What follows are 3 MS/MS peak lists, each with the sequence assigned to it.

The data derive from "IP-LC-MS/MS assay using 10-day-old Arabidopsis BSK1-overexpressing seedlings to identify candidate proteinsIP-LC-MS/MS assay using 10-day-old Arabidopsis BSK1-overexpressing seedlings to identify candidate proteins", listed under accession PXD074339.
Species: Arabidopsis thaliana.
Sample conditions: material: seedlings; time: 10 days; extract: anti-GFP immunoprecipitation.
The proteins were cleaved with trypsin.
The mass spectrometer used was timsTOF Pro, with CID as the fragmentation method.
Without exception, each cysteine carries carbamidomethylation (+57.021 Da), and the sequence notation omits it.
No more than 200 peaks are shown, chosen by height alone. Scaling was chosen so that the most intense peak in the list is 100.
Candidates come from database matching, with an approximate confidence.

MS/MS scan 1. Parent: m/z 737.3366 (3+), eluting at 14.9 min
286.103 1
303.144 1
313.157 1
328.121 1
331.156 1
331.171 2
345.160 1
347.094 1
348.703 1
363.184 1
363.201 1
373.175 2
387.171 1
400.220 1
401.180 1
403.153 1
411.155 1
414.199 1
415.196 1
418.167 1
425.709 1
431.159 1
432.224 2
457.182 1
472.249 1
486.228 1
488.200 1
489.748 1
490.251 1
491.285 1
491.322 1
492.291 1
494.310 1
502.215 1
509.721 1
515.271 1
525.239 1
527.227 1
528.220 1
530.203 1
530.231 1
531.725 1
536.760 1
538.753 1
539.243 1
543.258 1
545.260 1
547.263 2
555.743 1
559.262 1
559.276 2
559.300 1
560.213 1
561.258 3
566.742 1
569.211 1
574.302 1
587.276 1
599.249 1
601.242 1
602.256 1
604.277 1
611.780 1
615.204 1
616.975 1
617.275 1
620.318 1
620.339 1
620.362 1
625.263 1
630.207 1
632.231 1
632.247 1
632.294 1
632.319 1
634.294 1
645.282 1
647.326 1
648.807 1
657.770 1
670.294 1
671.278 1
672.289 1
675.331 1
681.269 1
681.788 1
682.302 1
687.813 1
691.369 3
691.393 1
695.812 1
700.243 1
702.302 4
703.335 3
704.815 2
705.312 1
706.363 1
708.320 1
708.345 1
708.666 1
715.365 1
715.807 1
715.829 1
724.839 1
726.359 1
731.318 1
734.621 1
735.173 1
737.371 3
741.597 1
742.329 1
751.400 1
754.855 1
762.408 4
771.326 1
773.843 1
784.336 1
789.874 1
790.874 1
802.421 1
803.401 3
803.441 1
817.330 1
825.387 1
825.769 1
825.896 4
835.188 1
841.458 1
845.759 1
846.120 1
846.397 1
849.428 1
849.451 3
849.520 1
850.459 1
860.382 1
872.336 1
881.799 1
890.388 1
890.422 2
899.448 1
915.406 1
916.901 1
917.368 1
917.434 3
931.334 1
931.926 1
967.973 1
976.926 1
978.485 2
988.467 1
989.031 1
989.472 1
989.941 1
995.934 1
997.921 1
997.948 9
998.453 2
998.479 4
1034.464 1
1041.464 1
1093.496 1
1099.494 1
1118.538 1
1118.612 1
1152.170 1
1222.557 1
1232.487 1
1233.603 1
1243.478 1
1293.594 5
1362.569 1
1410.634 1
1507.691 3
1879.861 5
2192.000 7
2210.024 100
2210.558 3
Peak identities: 313.157 = b3-H2O, 373.175 = int(TEAA), 403.153 = int(DESA), 414.199 = b4-H2O, 486.228 = b10-NH3(2+), 489.748 = y9(2+), 490.251 = y9(2+) isotope, 491.285 = y4, 547.263 = y10(2+), 559.262 = b11(2+), 561.258 = b5, 611.780 = y11(2+), 632.294 = b6, 672.289 = b13-H2O(2+), 691.369 = y6, 695.812 = y13-H2O(2+), 703.335 = b7, 704.815 = y13(2+), 705.312 = y13(2+) isotope, 715.807 = b14-H2O(2+), 762.408 = y7, 789.874 = y15(2+), 825.387 = y16(2+), 917.434 = b9, 931.926 = y18-NH3(2+), 978.485 = y9, 988.467 = b10, 989.472 = b10 isotope, 997.948 = y19(2+), 998.453 = y19(2+) isotope, 1099.494 = b11-H2O, 1222.557 = y11, 1293.594 = y12, 1507.691 = y14, 1879.861 = y18, 2210.024 = parent
Best hit: SKDTEAAVDAEDESAAEKSEK
Posterior probability: 99%
Other contenders: nothing close
Error: +0.4 ppm

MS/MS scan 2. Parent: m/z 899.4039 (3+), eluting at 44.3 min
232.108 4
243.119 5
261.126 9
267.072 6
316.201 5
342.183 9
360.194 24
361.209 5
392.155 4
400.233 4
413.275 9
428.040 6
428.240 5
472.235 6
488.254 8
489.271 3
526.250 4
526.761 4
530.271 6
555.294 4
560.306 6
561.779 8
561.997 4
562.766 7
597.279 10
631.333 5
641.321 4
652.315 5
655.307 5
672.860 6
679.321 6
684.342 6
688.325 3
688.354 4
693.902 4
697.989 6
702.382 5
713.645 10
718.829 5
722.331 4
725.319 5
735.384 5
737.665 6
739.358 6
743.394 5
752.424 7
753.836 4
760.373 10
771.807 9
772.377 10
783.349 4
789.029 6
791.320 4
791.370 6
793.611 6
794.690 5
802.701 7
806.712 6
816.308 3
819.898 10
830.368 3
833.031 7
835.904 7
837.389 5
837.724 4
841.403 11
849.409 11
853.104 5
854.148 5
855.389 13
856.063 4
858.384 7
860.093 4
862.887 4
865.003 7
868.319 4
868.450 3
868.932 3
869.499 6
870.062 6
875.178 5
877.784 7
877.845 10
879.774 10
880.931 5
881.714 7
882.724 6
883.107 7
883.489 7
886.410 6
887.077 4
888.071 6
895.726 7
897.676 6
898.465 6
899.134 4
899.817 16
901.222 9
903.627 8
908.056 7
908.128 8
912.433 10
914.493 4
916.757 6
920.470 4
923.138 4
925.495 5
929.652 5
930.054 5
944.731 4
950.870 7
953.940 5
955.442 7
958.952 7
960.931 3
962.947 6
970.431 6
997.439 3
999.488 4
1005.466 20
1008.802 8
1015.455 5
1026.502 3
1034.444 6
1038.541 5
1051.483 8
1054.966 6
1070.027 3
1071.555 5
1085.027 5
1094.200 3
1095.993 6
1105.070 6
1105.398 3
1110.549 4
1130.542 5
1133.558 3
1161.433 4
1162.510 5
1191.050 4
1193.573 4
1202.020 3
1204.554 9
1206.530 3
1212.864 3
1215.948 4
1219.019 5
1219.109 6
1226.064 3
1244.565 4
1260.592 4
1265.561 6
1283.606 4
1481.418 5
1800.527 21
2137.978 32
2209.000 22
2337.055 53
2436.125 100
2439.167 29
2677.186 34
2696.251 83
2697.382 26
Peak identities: 261.126 = y2, 342.183 = y3-H2O, 360.194 = y3, 488.254 = y4, 526.250 = b9(2+), 561.779 = b10(2+), 597.279 = b11(2+), 688.325 = y6, 718.829 = b13(2+), 783.349 = b14(2+), 849.409 = b7, 960.931 = b17-NH3(2+), 1051.483 = b9, 1095.993 = b20-H2O(2+), 1193.573 = b11, 1260.592 = y11, 2137.978 = b19, 2209.000 = b20, 2337.055 = b21, 2436.125 = b22, 2696.251 = parent
Best hit: SEKFDELMAAANEEKEDAEAQVQN
Posterior probability: 90%
Other contenders: nothing close
Error: -0.8 ppm

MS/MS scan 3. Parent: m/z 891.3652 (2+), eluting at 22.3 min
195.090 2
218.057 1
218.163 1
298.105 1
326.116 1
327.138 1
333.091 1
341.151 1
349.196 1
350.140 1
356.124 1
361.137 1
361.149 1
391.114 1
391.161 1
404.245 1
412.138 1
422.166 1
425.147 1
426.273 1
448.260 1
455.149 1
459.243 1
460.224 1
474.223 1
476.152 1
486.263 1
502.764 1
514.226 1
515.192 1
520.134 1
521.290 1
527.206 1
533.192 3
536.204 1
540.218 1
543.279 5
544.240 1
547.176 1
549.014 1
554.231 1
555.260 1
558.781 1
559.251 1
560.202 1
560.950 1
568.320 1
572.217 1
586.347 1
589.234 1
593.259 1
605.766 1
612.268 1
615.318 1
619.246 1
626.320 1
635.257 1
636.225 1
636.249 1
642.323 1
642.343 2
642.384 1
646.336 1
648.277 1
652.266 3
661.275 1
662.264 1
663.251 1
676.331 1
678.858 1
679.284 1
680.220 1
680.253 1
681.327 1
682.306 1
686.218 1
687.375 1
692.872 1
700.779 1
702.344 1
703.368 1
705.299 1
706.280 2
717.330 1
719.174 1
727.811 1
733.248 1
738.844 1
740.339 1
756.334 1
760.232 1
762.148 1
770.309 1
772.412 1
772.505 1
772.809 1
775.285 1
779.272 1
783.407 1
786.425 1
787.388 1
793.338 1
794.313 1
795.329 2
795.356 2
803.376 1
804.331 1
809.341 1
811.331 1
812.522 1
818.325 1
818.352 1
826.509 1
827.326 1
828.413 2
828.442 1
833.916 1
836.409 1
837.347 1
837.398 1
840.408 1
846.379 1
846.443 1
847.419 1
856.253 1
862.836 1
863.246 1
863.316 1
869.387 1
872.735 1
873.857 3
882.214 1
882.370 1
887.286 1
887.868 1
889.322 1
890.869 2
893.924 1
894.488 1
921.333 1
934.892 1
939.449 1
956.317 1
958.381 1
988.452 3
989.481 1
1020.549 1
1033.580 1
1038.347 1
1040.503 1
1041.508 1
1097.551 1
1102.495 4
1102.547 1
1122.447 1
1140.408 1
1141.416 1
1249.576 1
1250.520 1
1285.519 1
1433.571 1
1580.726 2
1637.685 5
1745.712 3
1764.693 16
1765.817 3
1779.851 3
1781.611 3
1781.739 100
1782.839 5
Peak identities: 349.196 = y3, 356.124 = b5-NH3, 486.263 = y4, 533.192 = b6, 543.279 = y5, 642.343 = y6, 680.253 = b7, 705.299 = y12(2+), 818.325 = b16(2+), 828.413 = y8, 882.370 = parent-H2O(2+), 988.452 = y9, 1102.495 = y10, 1140.408 = b11, 1141.416 = b11 isotope, 1249.576 = y11, 1433.571 = b14, 1637.685 = y15, 1781.739 = parent
Best hit: GSGGNCFNCGEVGHMAK
Posterior probability: 90%
Other contenders: nothing close
Error: +4.4 ppm